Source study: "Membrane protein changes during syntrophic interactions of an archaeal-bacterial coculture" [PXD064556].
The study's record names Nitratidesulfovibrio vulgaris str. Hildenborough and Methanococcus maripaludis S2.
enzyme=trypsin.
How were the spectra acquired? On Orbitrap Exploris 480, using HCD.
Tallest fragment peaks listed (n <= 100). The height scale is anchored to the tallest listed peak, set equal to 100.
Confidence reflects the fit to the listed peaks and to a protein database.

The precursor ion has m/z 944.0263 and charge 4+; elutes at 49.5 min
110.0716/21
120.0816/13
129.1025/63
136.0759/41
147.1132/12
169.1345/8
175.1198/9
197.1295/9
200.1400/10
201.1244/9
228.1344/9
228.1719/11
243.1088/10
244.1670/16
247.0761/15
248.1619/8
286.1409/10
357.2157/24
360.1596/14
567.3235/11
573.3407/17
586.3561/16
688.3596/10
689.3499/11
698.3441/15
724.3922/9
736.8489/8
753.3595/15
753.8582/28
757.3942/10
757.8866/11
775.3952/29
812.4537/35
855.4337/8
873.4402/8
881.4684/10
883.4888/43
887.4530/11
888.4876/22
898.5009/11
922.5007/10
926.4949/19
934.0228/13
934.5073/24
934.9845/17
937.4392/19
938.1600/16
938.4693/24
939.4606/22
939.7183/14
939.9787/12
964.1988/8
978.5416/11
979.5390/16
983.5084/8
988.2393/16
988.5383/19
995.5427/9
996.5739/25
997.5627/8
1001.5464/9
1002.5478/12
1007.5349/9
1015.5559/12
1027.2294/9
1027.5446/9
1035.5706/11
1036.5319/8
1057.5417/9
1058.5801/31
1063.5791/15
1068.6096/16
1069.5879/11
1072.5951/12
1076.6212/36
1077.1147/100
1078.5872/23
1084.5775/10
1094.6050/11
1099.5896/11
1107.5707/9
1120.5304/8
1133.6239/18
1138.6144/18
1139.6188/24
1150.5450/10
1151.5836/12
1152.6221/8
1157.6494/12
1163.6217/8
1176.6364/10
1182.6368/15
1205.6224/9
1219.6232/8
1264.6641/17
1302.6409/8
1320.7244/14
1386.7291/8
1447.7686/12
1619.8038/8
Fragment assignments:
110.0716,imm. H
120.0816,imm. F
129.1025,y1-H2O
136.0759,imm. Y
147.1132,y1
228.1719,b2
248.1619,y2
357.2157,b3
567.3235,y10++
586.3561,y5
724.3922,b12++
812.4537,y7
881.4684,b15++
883.4888,y8
926.4949,b23+++
934.0228,y16-NH3++
964.1988,b24+++
979.5390,y9-NH3
996.5739,y9
997.5627,y17-H2O++
1058.5801,b9
1069.5879,y27+++
1099.5896,y19++
1133.6239,y10
1139.6188,y29+++
1163.6217,y20++
1182.6368,b20++
1320.7244,b22++
1447.7686,b12
Candidate sequences:
* VKEPLKSEFELFKEGQILFTYLHLAPEPQLTK (probable)
PTMs: none; Theoretical neutral mass: 3772.0491 Da; Precursor mass error: +7.1 ppm; Matched intensity: 35%; From protein: Alanine dehydrogenase (ald, Q6LX40)
Looks chimeric with: MDLYGDGREIINQLPVINSENKLVGILSDGDILR, 4+, precursor 943.25. Ions: y1 175.1198, b2 247.0761, b3 360.1596, y6 688.3596, y7 775.3952, y11 1157.6494